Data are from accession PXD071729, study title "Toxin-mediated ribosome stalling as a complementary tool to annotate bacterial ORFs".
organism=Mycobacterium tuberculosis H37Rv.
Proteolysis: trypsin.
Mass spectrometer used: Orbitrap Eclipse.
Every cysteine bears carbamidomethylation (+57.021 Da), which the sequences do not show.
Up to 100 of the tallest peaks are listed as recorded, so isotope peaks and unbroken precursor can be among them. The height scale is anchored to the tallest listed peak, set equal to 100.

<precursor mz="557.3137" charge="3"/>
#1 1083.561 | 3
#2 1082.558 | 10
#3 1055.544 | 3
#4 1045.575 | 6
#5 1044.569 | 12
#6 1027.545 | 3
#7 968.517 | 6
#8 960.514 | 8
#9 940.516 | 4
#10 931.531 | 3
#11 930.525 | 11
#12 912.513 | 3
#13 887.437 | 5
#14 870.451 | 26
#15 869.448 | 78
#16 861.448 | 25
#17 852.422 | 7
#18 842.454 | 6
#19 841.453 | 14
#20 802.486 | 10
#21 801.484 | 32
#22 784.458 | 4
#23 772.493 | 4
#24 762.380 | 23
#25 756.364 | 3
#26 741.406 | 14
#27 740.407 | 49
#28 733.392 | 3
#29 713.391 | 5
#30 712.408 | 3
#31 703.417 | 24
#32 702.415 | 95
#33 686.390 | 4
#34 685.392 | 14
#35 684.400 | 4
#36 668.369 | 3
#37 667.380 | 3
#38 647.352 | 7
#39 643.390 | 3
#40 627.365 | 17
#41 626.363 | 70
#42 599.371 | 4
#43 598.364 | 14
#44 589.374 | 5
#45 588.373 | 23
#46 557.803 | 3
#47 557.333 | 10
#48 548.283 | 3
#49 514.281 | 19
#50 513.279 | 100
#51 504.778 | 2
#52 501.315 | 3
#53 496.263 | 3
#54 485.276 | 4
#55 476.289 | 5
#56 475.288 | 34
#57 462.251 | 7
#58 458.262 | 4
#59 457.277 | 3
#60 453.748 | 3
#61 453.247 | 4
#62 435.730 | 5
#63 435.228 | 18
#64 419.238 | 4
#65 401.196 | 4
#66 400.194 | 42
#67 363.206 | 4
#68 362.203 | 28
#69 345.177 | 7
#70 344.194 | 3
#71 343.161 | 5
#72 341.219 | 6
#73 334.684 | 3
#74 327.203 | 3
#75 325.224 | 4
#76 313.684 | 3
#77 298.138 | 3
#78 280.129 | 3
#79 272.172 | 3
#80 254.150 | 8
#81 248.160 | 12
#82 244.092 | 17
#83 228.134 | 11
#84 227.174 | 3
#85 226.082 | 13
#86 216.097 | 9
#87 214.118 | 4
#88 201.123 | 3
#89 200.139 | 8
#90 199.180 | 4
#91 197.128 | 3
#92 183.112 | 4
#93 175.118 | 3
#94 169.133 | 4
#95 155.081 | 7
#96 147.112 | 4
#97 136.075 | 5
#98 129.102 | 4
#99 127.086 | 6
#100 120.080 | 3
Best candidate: RQDLINEVNLLNTK (99%)
Molecular formula: C71H124N22O24; Matched intensity: 82%; Backbone bonds with an ion: 11 of 13; Residues whose order the peaks leave open: R1-D3
Fragment matches:
mz,ion
147.112,y1
248.160,y2
362.203,y3
475.288,y4
588.373,y5
702.415,y6
801.484,y7
930.525,y8
1044.569,y9
400.194,b3
513.279,b4
626.363,b5
313.684,b5^2
740.407,b6
869.448,b7
435.228,b7^2
968.517,b8
1082.558,b9
129.102,y1-H2O
344.194,y3-H2O
345.177,y3-NH3
457.277,y4-H2O
458.262,y4-NH3
684.400,y6-H2O
685.392,y6-NH3
784.458,y7-NH3
912.513,y8-H2O
1027.545,y9-NH3
852.422,b7-NH3
598.364,a5
712.408,a6
841.453,a7
940.516,a8
199.180,LI-CO internal
200.139,IN-CO internal
214.118,VN internal
216.097,NT internal
227.174,LI internal
228.134,IN internal
244.092,QD internal
327.203,VNL internal
341.219,LIN internal
343.161,NEV internal
363.206,y3 isotope
401.196,b3 isotope
435.730,b7^2 isotope
476.289,y4 isotope
514.281,b4 isotope
589.374,y5 isotope
599.371,a5 isotope
627.365,b5 isotope
686.390,y6-NH3 isotope
703.417,y6 isotope
741.406,b6 isotope
802.486,y7 isotope
842.454,a7 isotope
870.451,b7 isotope
931.531,y8 isotope
1045.575,y9 isotope
1083.561,b9 isotope